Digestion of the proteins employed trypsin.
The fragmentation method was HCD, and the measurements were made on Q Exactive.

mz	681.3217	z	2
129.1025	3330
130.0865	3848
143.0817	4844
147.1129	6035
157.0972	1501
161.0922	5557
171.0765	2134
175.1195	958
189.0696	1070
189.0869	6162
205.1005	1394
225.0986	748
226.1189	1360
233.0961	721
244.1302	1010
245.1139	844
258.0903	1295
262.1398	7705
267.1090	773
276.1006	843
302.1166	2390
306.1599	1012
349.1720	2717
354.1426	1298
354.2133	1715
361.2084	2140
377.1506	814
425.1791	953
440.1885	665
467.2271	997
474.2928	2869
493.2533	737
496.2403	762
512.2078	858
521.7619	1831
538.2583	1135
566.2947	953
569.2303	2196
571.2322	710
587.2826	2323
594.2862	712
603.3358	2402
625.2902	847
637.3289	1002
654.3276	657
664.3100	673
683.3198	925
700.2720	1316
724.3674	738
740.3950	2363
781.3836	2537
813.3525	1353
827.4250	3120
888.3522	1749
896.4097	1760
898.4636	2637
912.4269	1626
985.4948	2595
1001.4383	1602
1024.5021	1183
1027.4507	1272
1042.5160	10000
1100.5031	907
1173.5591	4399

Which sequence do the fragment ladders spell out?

The neutral mass is 1360.629 Da for the 2+ precursor at m/z 681.3217.

The y series is read from the C-terminus and starts from water plus a proton (19.018):
y1 147.1129: +128.0951 = K
y2 262.1398: +115.0269 = D
y3 361.2084: +99.0686 = V
y4 474.2928: +113.0844 = L/I
y5 603.3358: +129.0430 = E
y6 740.3950: +137.0592 = H
y7 827.4250: +87.0300 = S
y8 898.4636: +71.0386 = A
y9 985.4948: +87.0312 = S
y10 1042.5160: +57.0212 = G
y11 1173.5591: +131.0431 = M
Final y -> MH+: 188.08 = maybe G + M, or S + T; order not shown

The b series goes from the N-terminus, and its starting value is a proton (1.007):
b2 189.0869: +188.0796 = maybe G + M, or S + T; order not shown
b4 377.1506: +188.0637 = maybe G + M, or S + T; order not shown
b? 888.3522: +511.2016 = residues not identified by this step
b? 1001.4383: +113.0861 = L/I
b? 1100.5031: +99.0648 = V
MH+ minus water minus the last b ion: 243.12 = maybe D + K, or R + S; order not shown

Putting the steps together: <188.0796>MGSASHELVDK. This is not a full sequence. Mass does not tell L from I, so L stands for either.

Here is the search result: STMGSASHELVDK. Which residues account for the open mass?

- ST: calculated 188.080, observed 188.0796
Whole peptide: calculated 1360.629 Da, measured 1360.629.

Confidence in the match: 0.99
Annotation:
y1 147.1129
y2 262.1398
y3 361.2084
y4 474.2928
y5 603.3358
y6 740.3950
y7 827.4250
y8 898.4636
y9 985.4948
y9^2 493.2533
y10 1042.5160
y10^2 521.7619
y11 1173.5591
y11^2 587.2826
b2 189.0869
b4 377.1506
b9 888.3522
b10 1001.4383
b11 1100.5031
y1-18 129.1025
y1-17 130.0865
y2-18 244.1302
y2-17 245.1139
y10-18 1024.5021
b2-18 171.0765
b3-18 302.1166
a2 161.0922
internal-MG 189.0696
internal-TM-28 205.1005
internal-SH 225.0986
internal-TM 233.0961
internal-MGS-18 258.0903
internal-HE 267.1090
internal-MGS 276.1006
internal-SHE 354.1426
internal-ASHE 425.1791
internal-SHEL 467.2271